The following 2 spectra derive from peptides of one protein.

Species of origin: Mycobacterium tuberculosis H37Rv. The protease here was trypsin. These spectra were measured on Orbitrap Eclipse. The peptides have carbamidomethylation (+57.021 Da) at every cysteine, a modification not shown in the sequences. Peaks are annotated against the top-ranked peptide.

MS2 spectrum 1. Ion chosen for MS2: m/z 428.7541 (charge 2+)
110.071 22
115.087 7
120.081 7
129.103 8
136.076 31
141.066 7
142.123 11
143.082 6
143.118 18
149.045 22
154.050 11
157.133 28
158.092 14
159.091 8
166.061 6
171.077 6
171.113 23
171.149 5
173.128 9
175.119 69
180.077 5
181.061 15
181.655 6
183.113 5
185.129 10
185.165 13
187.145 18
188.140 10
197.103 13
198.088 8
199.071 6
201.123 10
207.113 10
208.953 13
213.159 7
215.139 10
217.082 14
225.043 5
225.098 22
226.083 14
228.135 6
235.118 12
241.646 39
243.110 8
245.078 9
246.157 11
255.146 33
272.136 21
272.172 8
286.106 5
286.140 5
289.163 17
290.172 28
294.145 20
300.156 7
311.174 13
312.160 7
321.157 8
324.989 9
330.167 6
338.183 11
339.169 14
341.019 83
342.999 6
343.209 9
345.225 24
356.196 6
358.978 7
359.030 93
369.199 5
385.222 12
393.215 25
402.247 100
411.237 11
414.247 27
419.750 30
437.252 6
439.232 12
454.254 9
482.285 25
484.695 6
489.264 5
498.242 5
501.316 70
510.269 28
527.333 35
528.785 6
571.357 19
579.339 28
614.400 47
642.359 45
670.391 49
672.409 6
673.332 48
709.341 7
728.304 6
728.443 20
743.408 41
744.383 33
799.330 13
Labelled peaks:
y1 +R 175.119
y2 +N 289.163
y3 +L 402.247
y4 +V 501.316
y5 +L 614.400
y6 +N 728.443
b2 +QN 243.110
b3 +L 356.196
y1-NH3 158.092
y2-NH3 272.136
y3-NH3 385.222
b2-H2O 225.098
b2-NH3 226.083
b3-H2O 338.183
b3-NH3 339.169
b4-H2O 437.252
precursor-H2O^2 419.750
Proposed sequence: QNLVLNR
Confidence: 0.99
Probable co-eluting peptide: ITDLAAPR, 2+, precursor 428.75. Ions: b2 215.139, y2 272.172, b3 330.167, y3 343.209, y4 414.247, y5 527.333, y6 642.359, y7 743.408

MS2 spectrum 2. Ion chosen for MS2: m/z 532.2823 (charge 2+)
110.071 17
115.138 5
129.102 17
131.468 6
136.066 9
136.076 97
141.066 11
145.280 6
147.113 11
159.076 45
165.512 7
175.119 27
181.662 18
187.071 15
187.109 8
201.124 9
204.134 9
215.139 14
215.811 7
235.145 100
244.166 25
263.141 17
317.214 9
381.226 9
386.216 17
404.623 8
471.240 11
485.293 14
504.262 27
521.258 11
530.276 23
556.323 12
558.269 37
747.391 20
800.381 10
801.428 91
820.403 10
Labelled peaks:
y1 +K 147.113
y2 +P 244.166
y3 +H 381.226
y7 801.428
b2 +YV 263.141
b7 820.403
y1-H2O 129.102
a2 235.145
VS internal 187.109
GYLH internal 471.240
imm(H) 110.071
imm(Y) 136.076
Proposed sequence: YVSGYLHPK
Confidence: 0.98

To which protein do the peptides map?
Conserved protein (Rv2409c, P71734).

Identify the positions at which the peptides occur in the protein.
QNLVLNR (35-41), YVSGYLHPK (195-203).

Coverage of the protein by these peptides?
In residues: 16 of 279, or 6%.